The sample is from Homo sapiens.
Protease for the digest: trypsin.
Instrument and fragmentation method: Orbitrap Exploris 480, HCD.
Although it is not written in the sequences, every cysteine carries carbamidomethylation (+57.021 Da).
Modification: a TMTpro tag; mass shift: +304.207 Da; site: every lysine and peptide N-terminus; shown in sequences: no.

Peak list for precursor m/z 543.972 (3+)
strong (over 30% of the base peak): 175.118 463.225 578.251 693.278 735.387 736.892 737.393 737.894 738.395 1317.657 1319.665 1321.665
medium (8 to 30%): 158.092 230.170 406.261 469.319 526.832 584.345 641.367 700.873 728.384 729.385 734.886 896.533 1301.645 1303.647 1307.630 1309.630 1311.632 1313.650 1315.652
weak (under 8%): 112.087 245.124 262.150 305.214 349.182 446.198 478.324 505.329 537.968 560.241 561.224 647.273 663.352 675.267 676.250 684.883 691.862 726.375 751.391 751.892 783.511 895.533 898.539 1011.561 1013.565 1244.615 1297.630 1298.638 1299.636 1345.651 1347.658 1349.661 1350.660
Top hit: TVKN[Deamidated]DNSSR - 99%
Elemental formula: C55[13C]14H118N16[15N]4O24; Bonds covered: 8 of 8; Neutral mass: 1628.894 Da; Residues the ladder does not order: none
Matched peaks: immonium R-NH3 at 112.087, y1-NH3 at 158.092, y1 at 175.118, y2-NH3 at 245.124, y2 at 262.150, intact tag at 305.214, y3 at 349.182, b1 at 406.261, y4-NH3 at 446.198, y4 at 463.225, b3++ at 469.319, b2 at 505.329, b4++ at 526.832, precursor-H2O+++ at 537.968, y5-H2O at 560.241, y5-NH3 at 561.224, y5 at 578.251, b5++ at 584.345, b6++ at 641.367, y6-H2O at 675.267, y6-NH3 at 676.250, b7++ at 684.883, y6 at 693.278